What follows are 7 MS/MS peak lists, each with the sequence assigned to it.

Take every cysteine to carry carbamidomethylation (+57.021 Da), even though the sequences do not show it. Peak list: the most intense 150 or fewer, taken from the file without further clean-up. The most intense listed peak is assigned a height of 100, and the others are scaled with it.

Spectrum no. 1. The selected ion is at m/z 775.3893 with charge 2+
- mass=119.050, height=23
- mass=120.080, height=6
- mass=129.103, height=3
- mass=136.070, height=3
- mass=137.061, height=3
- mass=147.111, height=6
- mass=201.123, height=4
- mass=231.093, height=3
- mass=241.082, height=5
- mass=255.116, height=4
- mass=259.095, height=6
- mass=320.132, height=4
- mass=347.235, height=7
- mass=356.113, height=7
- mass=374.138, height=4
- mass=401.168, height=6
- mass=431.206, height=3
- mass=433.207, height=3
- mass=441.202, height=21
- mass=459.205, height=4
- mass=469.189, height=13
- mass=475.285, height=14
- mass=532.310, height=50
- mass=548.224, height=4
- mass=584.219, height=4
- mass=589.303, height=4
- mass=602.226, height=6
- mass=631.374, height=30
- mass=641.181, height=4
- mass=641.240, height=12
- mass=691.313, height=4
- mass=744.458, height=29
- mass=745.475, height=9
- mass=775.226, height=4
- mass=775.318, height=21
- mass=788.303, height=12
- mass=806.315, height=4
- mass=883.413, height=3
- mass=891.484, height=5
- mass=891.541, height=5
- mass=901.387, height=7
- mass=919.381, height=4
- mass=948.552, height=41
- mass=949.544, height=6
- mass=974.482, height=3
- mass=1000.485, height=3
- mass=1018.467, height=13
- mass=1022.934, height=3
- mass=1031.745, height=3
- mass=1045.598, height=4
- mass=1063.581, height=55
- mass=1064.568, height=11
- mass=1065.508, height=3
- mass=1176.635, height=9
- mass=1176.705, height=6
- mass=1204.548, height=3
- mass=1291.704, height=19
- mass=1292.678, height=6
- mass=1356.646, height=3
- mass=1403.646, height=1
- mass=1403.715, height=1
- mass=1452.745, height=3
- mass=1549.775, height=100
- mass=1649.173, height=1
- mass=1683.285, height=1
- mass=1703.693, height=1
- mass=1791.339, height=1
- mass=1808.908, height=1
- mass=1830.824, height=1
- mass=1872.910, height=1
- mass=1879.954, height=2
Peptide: EEDIDGFLVGGASLK
Confidence in the match: 0.99
Modifications: none
Chemical formula: C68H108N16O25
Monoisotopic mass: 1548.7672 Da
Bond coverage: 11 of 14
Identified fragments: 120.080 -> imm(F); 129.103 -> y1-H2O+; 147.111 -> y1+; 201.123 -> internal SL; 231.093 -> a2+; 241.082 -> b2-H2O+; 259.095 -> b2+; 347.235 -> y3+; 356.113 -> b3-H2O+; 401.168 -> internal DIDG; 433.207 -> internal IDGF; 469.189 -> b4-H2O+; 475.285 -> y5+; 532.310 -> y6+; 584.219 -> b5-H2O+; 602.226 -> b5+; 631.374 -> y7+; 641.240 -> b6-H2O+; 744.458 -> y8+; 788.303 -> b7-H2O+; 806.315 -> b7+; 891.541 -> y9+; 901.387 -> b8-H2O+; 948.552 -> y10+; 1018.467 -> b9+; 1063.581 -> y11+; 1176.635 -> y12+; 1291.704 -> y13+; 1403.646 -> b14+; 1403.715 -> y14-NH3+; 1549.775 -> prec+

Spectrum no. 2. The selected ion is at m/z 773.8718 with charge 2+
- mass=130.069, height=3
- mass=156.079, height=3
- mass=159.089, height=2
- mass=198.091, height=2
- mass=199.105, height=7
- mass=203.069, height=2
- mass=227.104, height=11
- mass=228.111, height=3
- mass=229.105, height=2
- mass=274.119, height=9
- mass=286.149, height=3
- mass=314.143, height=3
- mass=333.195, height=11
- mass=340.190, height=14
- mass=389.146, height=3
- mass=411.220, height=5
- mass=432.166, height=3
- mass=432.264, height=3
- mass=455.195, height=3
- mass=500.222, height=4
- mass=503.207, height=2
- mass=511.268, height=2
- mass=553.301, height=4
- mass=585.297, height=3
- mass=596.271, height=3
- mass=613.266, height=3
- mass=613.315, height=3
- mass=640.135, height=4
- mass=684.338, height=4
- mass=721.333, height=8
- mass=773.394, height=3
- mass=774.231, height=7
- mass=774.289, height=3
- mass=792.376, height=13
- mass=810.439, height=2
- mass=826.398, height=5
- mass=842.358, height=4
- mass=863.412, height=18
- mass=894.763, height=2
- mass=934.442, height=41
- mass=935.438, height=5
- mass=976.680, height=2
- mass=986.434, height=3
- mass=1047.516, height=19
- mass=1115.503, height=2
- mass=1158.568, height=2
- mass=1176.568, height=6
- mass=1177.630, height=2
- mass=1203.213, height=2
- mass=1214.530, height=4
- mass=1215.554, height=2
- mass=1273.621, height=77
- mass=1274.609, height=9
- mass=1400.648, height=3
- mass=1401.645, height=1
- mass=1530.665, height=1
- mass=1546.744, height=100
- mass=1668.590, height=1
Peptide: WSPELAAACEVWK
Confidence in the match: 0.99
Modifications: only the fixed ones
Chemical formula: C71H103N17O20S
Monoisotopic mass: 1545.7286 Da
Bond coverage: 11 of 12
Identified fragments: 159.089 -> imm(W); 227.104 -> internal PE; 274.119 -> b2+; 333.195 -> y2+; 432.264 -> y3+; 500.222 -> b4+; 553.301 -> internal PELAAA; 684.338 -> b6+; 721.333 -> y5+; 792.376 -> y6+; 826.398 -> b8+; 863.412 -> y7+; 934.442 -> y8+; 935.438 -> y8+ M+1; 986.434 -> b9+; 1047.516 -> y9+; 1115.503 -> b10+; 1158.568 -> y10-H2O+; 1176.568 -> y10+; 1214.530 -> b11+; 1273.621 -> y11+; 1400.648 -> b12+; 1401.645 -> b12+ M+1; 1546.744 -> prec+

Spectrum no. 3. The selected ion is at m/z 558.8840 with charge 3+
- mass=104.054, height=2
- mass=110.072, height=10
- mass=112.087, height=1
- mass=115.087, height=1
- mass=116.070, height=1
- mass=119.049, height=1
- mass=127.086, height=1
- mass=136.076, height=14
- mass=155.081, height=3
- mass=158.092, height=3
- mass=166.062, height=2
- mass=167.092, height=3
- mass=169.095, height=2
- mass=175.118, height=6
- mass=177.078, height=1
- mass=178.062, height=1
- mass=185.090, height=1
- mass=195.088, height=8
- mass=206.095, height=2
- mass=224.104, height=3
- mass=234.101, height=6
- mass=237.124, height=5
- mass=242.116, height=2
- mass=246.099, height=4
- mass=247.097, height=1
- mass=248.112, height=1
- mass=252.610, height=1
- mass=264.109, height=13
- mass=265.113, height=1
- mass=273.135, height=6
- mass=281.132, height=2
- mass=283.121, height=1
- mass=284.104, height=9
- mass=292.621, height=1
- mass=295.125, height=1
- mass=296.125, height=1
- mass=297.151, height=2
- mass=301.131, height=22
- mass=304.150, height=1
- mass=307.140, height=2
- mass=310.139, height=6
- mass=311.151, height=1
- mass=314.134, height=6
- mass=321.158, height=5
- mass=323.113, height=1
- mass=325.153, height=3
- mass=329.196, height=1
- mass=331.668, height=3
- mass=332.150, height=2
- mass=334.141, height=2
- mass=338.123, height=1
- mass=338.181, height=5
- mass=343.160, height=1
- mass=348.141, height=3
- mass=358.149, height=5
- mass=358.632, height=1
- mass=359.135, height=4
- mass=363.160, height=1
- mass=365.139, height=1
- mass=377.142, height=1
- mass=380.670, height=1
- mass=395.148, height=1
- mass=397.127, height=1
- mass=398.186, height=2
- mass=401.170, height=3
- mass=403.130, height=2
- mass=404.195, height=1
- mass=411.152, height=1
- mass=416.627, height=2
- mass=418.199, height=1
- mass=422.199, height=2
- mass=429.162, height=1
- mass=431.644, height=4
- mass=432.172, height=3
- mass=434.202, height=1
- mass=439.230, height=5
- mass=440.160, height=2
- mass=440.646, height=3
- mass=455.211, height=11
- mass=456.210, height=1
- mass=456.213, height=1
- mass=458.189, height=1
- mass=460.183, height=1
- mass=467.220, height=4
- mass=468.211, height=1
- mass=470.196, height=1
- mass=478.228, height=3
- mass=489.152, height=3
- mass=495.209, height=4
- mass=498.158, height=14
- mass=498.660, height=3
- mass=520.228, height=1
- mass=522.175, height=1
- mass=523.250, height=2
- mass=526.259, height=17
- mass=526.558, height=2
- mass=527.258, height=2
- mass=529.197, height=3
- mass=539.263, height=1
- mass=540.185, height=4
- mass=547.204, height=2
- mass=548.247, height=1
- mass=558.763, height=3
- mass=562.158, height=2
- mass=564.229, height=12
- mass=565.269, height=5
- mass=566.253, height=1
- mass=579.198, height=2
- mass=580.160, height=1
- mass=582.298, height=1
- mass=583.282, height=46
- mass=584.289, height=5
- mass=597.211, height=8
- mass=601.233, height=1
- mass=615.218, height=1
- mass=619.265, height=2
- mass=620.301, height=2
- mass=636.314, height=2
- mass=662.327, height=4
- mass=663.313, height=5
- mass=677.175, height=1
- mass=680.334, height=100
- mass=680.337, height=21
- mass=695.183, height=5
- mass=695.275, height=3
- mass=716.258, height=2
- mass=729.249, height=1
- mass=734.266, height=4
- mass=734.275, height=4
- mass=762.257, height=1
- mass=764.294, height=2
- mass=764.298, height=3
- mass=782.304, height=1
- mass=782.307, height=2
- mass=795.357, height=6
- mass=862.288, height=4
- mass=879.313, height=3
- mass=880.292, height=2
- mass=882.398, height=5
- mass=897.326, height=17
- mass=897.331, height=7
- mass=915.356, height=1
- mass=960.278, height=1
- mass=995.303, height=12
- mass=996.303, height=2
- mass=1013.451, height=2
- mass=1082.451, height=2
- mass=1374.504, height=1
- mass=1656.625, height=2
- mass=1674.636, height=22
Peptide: YHGHS[Phospho]MSDPGSTYR
Confidence in the match: 0.99
Modifications: phosphorylation on S5
Chemical formula: C67H96N21O26PS
Monoisotopic mass: 1673.6294 Da
Bond coverage: 12 of 13
Identified fragments: 104.054 -> imm(M); 110.072 -> imm(H); 112.087 -> imm(R-NH3); 127.086 -> internal PG-CO; 136.076 -> imm(Y); 155.081 -> internal PG; 158.092 -> y1-NH3+; 167.092 -> internal HG-CO; 175.118 -> y1+; 195.088 -> internal HG; 224.104 -> internal PGS-H2O; 242.116 -> internal PGS; 248.112 -> b4++; 273.135 -> a2+; 283.121 -> b2-H2O+; 301.131 -> b2+; 321.158 -> y2-NH3+; 331.668 -> y6-H2O++; 338.181 -> y2+; 343.160 -> internal PGST; 348.141 -> b6-H3PO4++; 358.149 -> b3+; 397.127 -> b6++; 398.186 -> y7++; 422.199 -> y3-NH3+; 431.644 -> b7-H2O++; 439.230 -> y3+; 440.646 -> b7++; 489.152 -> b8-H2O++; 495.209 -> b4+; 498.158 -> b8++; 498.660 -> b8++ M+1; 526.259 -> y4+; 527.258 -> y4+ M+1; 564.229 -> b5-H3PO4+; 565.269 -> y5-H2O+; 566.253 -> y5-NH3+; 583.282 -> y5+; 584.289 -> y5+ M+1; 662.327 -> y6-H2O+; 663.313 -> y6-NH3+; 680.337 -> y6+; 695.275 -> b6-H3PO4+; 782.304 -> b7-H3PO4+; 795.357 -> y7+; 880.292 -> b7+; 882.398 -> y8+; 897.331 -> b8-H3PO4+; 995.303 -> b8+; 996.303 -> b8+ M+1; 1013.451 -> y9+; 1082.451 -> y10-H3PO4+; 1374.504 -> y12+; 1674.636 -> prec+

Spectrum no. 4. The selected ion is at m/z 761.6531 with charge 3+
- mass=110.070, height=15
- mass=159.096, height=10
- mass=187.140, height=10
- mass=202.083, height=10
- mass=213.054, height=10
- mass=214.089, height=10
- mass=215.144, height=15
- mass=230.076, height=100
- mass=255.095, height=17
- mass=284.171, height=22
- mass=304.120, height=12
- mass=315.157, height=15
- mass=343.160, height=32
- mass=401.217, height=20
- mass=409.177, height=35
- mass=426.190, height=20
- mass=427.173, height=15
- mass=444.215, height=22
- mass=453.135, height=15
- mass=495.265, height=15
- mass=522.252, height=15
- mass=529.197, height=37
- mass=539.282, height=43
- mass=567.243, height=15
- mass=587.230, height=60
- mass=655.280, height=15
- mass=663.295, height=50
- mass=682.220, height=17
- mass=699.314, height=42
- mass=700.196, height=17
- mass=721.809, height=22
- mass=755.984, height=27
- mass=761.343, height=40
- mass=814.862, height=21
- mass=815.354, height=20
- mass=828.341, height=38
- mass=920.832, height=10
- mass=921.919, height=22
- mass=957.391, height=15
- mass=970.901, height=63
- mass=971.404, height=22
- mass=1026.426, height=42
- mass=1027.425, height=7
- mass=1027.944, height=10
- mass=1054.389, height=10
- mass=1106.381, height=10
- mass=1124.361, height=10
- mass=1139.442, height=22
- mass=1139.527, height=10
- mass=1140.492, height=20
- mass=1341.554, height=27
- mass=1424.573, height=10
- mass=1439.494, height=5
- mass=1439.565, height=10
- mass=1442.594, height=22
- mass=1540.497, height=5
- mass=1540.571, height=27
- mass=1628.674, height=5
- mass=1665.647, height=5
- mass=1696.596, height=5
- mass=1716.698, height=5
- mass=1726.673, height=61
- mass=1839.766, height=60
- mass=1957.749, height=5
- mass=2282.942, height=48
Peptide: DNLTLWTSDIS[Phospho]EEGGDDAHK
Confidence in the match: 0.90
Close rivals: DNLTLWTS[Phospho]DISEEGGDDAHK (0.05)
Modifications: phosphorylation on S11
Chemical formula: C92H140N25O41P
Monoisotopic mass: 2281.9376 Da
Bond coverage: 9 of 19
Identified fragments (top candidate): 110.070 -> imm(H); 202.083 -> a2+; 213.054 -> b2-NH3+; 230.076 -> b2+; 284.171 -> y2+; 343.160 -> b3+; 401.217 -> internal TLW; 426.190 -> b4-H2O+; 444.215 -> b4+; 539.282 -> b5-H2O+; 567.243 -> y5-H2O+; 699.314 -> y7+; 721.809 -> y14-H3PO4++; 755.984 -> prec-NH3+++; 828.341 -> y8+; 921.919 -> y17-H3PO4++; 957.391 -> y9+; 970.901 -> y17++; 971.404 -> y17++ M+1; 1026.426 -> y10-H3PO4+; 1027.425 -> y10-H3PO4+ M+1; 1106.381 -> y10-H2O+; 1341.554 -> y13-H3PO4+; 1442.594 -> y14-H3PO4+; 1540.571 -> y14+; 1628.674 -> y15-H3PO4+; 1726.673 -> y15+; 1839.766 -> y16+; 2282.942 -> prec+

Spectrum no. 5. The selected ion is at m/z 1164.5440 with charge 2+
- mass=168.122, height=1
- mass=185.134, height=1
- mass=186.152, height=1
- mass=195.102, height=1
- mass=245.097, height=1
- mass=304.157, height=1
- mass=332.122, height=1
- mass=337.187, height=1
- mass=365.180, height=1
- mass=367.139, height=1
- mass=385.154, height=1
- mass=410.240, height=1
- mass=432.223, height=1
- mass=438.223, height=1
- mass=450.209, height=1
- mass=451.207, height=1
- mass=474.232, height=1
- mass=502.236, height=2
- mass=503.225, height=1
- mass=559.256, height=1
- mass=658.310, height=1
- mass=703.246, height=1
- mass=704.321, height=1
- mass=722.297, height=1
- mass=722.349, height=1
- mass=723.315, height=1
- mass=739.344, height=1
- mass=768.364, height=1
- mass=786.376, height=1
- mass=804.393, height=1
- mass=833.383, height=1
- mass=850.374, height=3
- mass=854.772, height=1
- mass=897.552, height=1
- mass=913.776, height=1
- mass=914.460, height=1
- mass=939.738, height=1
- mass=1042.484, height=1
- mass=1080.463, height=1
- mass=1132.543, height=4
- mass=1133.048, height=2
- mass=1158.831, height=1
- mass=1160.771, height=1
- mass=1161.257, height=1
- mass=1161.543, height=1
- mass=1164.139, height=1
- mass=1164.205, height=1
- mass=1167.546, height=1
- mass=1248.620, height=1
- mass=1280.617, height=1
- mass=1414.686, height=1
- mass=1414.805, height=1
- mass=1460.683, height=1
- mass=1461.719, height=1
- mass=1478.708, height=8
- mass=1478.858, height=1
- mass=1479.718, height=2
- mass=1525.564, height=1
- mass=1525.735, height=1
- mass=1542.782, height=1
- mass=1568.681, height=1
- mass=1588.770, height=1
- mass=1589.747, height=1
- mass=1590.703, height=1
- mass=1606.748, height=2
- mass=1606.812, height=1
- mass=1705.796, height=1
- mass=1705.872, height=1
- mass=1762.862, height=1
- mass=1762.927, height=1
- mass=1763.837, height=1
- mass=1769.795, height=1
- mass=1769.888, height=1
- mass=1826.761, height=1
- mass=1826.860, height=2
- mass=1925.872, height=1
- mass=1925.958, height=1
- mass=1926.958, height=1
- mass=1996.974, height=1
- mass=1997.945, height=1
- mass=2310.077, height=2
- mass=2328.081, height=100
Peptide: M[Oxidation]PSAVGYQPTLSTEM[Oxidation]GTLQER
Confidence in the match: 0.90
Modifications: oxidation on M1 and oxidation on M15
Chemical formula: C97H158N26O36S2
Monoisotopic mass: 2327.0773 Da
Bond coverage: 13 of 20
Identified fragments: 245.097 -> b2+; 304.157 -> y2+; 332.122 -> b3+; 385.154 -> b4-H2O+; 432.223 -> y3+; 502.236 -> b5+; 559.256 -> b6+; 704.321 -> b7-H2O+; 786.376 -> b8-CH4SO+; 833.383 -> y7-NH3+; 850.374 -> b8+; 1042.484 -> y19++; 1132.543 -> prec-CH4SO++; 1133.048 -> prec-CH4SO++ M+1; 1161.543 -> b11+; 1167.546 -> y10+; 1248.620 -> b12+; 1280.617 -> y11+; 1414.686 -> b14-CH4SO+; 1460.683 -> b14-H2O+; 1461.719 -> y13-NH3+; 1478.708 -> b14+; 1479.718 -> b14+ M+1; 1542.782 -> y14-CH4SO+; 1588.770 -> y14-H2O+; 1589.747 -> y14-NH3+; 1606.748 -> y14+; 1762.862 -> y16-CH4SO+; 1826.860 -> y16+; 1925.958 -> y17+; 1926.958 -> y17+ M+1; 1996.974 -> y18+; 2328.081 -> prec+

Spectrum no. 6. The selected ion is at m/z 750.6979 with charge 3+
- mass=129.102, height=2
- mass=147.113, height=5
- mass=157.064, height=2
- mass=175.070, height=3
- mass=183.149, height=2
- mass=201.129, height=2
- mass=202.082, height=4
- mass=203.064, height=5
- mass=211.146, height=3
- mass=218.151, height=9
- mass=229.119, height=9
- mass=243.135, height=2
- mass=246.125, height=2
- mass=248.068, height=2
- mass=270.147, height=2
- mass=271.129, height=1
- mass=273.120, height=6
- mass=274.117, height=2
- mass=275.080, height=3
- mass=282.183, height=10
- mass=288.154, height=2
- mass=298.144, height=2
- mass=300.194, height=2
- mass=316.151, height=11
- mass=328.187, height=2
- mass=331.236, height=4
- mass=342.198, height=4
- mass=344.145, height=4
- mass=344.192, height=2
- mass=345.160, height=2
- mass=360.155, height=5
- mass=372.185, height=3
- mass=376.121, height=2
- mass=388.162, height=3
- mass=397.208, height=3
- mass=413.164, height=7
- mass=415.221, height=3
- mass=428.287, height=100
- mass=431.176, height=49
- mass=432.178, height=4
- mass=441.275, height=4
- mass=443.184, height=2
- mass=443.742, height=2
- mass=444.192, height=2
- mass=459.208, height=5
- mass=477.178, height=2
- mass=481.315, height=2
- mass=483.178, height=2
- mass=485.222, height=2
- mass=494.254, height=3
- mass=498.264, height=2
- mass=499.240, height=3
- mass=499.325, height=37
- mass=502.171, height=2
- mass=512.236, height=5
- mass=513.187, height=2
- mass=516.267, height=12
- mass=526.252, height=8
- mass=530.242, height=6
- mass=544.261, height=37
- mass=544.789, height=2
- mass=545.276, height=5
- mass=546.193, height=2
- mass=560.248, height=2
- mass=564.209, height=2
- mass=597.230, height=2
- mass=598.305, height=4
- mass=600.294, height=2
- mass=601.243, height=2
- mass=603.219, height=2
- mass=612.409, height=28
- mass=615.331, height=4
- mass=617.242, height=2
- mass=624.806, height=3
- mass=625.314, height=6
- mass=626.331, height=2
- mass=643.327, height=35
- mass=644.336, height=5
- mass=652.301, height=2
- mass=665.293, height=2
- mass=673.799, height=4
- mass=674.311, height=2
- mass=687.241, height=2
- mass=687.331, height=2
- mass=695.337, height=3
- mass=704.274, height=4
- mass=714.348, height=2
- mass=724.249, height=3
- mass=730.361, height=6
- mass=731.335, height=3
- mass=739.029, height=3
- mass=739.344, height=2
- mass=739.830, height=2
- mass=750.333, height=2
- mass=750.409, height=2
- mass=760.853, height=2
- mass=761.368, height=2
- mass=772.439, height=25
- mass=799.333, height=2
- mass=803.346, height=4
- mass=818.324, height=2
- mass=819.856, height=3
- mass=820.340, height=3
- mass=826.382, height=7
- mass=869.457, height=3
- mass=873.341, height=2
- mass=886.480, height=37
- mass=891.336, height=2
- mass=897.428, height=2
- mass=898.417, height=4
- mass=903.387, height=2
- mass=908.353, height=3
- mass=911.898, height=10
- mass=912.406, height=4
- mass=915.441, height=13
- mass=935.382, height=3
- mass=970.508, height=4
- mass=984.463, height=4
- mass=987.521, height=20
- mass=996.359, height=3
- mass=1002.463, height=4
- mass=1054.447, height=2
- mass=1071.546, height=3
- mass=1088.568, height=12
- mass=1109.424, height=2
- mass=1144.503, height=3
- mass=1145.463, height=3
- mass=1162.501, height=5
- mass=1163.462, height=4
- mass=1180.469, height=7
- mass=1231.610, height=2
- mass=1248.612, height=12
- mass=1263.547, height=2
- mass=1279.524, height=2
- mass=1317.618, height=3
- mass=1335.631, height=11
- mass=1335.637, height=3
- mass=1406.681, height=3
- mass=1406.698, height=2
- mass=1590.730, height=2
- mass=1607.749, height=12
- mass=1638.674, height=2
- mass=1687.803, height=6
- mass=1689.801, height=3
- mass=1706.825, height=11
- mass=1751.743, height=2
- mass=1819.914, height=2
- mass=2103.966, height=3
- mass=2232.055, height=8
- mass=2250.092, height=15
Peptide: SDLDIVSNASCTTNCLAPLAK
Confidence in the match: 0.99
Modifications: only the fixed ones
Chemical formula: C92H156N26O35S2
Monoisotopic mass: 2249.0668 Da
Bond coverage: 19 of 20
Identified fragments: 129.102 -> y1-H2O+; 147.113 -> y1+; 175.070 -> a2+; 183.149 -> internal PL-CO; 202.082 -> internal SN; 203.064 -> b2+; 211.146 -> internal PL; 218.151 -> y2+; 229.119 -> internal DL; 248.068 -> internal SC; 273.120 -> internal SNA; 275.080 -> internal NC; 282.183 -> internal LAP; 288.154 -> a3+; 298.144 -> b3-H2O+; 300.194 -> internal IVS; 316.151 -> b3+; 328.187 -> internal DIV; 331.236 -> y3+; 344.145 -> internal DLD; 345.160 -> internal CLA; 372.185 -> internal VSNA; 388.162 -> internal NCL; 413.164 -> b4-H2O+; 415.221 -> internal DIVS; 428.287 -> y4+; 431.176 -> b4+; 432.178 -> b4+ M+1; 443.742 -> y8++; 477.178 -> internal CTTN; 499.325 -> y5+; 516.267 -> a5+; 526.252 -> b5-H2O+; 544.261 -> b5+; 544.789 -> y10++; 612.409 -> y6+; 615.331 -> a6+; 624.806 -> y11++; 625.314 -> b6-H2O+; 643.327 -> b6+; 644.336 -> b6+ M+1; 695.337 -> y13-NH3++; 730.361 -> b7+; 760.853 -> y14++; 772.439 -> y7+; 826.382 -> b8-H2O+; 869.457 -> y8-NH3+; 886.480 -> y8+; 897.428 -> b9-H2O+; 898.417 -> b9-NH3+; 915.441 -> b9+; 970.508 -> y9-NH3+; 984.463 -> b10-H2O+; 987.521 -> y9+; 1002.463 -> b10+; 1071.546 -> y10-NH3+; 1088.568 -> y10+; 1144.503 -> b11-H2O+; 1145.463 -> b11-NH3+; 1162.501 -> b11+; 1248.612 -> y11+; 1263.547 -> b12+; 1317.618 -> y12-H2O+; 1335.637 -> y12+; 1406.681 -> y13+; 1590.730 -> y15-NH3+; 1607.749 -> y15+; 1638.674 -> b15+; 1689.801 -> y16-NH3+; 1706.825 -> y16+; 1751.743 -> b16+; 1819.914 -> y17+; 2103.966 -> b20+

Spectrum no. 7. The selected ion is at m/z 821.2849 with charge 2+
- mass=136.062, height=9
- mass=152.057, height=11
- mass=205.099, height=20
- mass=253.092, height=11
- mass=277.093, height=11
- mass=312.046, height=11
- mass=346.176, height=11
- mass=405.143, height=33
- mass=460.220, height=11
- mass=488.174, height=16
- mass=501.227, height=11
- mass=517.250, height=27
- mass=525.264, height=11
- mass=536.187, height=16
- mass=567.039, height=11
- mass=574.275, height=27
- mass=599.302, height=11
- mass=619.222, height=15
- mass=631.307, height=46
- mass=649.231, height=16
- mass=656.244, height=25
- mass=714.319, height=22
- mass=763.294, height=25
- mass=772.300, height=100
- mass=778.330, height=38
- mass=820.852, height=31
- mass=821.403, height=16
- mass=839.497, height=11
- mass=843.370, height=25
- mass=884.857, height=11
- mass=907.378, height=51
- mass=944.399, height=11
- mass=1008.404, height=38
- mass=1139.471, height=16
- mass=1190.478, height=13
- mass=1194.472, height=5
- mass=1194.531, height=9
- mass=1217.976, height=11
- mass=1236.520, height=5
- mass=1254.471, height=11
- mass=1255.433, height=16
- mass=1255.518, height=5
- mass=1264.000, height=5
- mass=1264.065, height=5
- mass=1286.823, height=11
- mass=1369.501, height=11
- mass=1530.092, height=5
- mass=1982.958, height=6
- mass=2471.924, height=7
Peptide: S[Phospho]YGDMTEM[Oxidation]GGGGGGGGR
Confidence in the match: 0.99
Modifications: phosphorylation on S1 and oxidation on M8
Chemical formula: C59H93N20O29PS2
Monoisotopic mass: 1640.5596 Da
Bond coverage: 9 of 16
Identified fragments: 405.143 -> b4-H3PO4+; 460.220 -> y6+; 517.250 -> y7+; 536.187 -> b5-H3PO4+; 574.275 -> y8+; 619.222 -> y14-NH3++; 656.244 -> y15++; 772.300 -> prec-H3PO4++; 778.330 -> y10+; 843.370 -> y11-CH4SO+; 907.378 -> y11+; 1008.404 -> y12+; 1139.471 -> y13+; 1254.471 -> y14+; 1255.433 -> b14-H3PO4+; 1369.501 -> b16-H3PO4+

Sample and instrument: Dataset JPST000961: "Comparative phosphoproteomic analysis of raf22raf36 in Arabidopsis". Origin (species): Arabidopsis thaliana. Digestion of the proteins employed trypsin. Tandem mass spectra were obtained on TripleTOF 5600.